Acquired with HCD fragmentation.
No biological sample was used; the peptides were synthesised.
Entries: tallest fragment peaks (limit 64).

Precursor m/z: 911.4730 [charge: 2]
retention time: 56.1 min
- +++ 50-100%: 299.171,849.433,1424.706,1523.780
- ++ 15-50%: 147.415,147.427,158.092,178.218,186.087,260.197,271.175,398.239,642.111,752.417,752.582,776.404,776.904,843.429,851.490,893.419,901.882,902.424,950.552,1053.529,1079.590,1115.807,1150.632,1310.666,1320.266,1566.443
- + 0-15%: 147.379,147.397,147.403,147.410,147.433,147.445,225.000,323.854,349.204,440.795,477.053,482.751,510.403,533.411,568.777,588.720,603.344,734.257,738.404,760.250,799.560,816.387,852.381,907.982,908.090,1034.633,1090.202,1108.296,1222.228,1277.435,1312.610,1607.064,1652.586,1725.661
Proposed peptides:
1) NAIVNC[Carbamidomethyl]AEVVTYDILK: high
Mass error: -1.5 ppm | Intensity explained: 39% | Backbone bonds with an ion: 10 of 15
Peak annotations: 158.092 [a2]; 186.087 [b2]; 260.197 [y2]; 271.175 [a3]; 299.171 [b3]; 398.239 [b4]; 752.417 [y6]; 851.490 [y7]; 950.552 [y8]; 1079.590 [y9]; 1150.632 [y10]; 1310.666 [y11]; 1424.706 [y12]; 1523.780 [y13]